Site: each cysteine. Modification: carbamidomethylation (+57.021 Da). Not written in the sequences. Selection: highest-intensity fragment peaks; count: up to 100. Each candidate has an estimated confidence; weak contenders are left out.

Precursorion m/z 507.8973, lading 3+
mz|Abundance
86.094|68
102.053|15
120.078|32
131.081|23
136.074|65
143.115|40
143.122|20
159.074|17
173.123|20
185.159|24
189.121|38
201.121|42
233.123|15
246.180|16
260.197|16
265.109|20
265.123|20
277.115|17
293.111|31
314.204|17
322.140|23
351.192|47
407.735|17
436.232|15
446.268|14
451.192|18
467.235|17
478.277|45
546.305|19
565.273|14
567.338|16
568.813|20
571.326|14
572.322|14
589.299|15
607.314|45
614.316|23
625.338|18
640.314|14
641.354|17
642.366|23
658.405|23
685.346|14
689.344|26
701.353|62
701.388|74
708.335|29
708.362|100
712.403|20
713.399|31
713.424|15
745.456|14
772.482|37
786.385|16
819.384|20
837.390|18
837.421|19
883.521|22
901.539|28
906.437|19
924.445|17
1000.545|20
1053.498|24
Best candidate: SAYEFSETESMLK - confident
Modifications: none | Chemical formula: C66H100N14O25S | Theoretical neutral mass: 1520.6705 Da | Protein match: Leukotriene A-4 hydrolase (LTA4H, P09960) | Protein positions: 231-243 | Taxon: Homo sapiens | Neutral mass: 1520.670 Da | Order taken from the database: S1-A2, E4-F5, S10-M11, L12-K13
Fragment annotation: 708.362: y6, 86.094: Imm-L/I, 136.074: Imm-Y, 607.314: y5, 478.277: y4, 120.078: Imm-F, 1053.498: y9-18, 131.081: a2, 322.140: b3, 819.384: y7-18, 906.437: y8-18, 837.390: y7, 159.074: b2, 924.445: y8, 260.197: y2, 589.299: y5-18

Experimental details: Organism of origin: Homo sapiens. Recorded for this sample: material: induced pluripotent stem cells; strain: 32R1-P32. Protease for the digest: trypsin. Mass spectrometer used: TripleTOF 5600.